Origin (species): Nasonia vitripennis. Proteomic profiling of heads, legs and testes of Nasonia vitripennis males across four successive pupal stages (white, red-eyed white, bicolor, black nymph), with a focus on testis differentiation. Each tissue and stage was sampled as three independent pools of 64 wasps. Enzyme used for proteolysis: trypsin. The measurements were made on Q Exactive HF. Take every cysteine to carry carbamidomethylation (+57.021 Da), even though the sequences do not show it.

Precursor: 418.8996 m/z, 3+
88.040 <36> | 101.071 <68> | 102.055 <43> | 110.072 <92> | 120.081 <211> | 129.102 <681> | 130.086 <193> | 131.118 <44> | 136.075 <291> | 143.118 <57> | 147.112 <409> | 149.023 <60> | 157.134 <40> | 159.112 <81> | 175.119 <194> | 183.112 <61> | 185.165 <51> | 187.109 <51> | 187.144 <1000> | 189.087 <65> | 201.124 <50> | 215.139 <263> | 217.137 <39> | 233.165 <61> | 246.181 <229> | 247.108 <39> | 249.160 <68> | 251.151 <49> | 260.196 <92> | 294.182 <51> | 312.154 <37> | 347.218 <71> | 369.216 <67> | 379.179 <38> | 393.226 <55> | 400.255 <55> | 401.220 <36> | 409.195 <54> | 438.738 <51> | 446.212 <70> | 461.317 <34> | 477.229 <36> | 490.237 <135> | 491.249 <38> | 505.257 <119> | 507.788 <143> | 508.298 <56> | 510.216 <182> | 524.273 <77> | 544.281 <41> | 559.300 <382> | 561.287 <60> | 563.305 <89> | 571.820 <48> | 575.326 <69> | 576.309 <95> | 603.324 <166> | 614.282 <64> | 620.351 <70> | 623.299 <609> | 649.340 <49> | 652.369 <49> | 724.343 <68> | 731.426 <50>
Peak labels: y1 +K = 147.112, y2 +V = 246.181, y4 +YD = 524.273, y5 +K = 652.369, b4 = 490.237, b5 +L = 603.324, b6 +K = 731.426, b8 2+ +YD = 505.257, y1-H2O = 129.102, y1-NH3 = 130.086, b7-H2O 2+ = 438.738, a5 = 575.326, immonium D = 88.040, immonium F = 120.081, immonium Y = 136.075
Interpretation: RFDALKYDVK (prob. 0.99)
Share of listed intensity explained: 35%
Bond coverage: 5 of 9
Protein's organism: Nasonia vitripennis
Precursor neutral mass: 1253.677 Da
Order not shown by the fragments: R1-A4, Y7-D8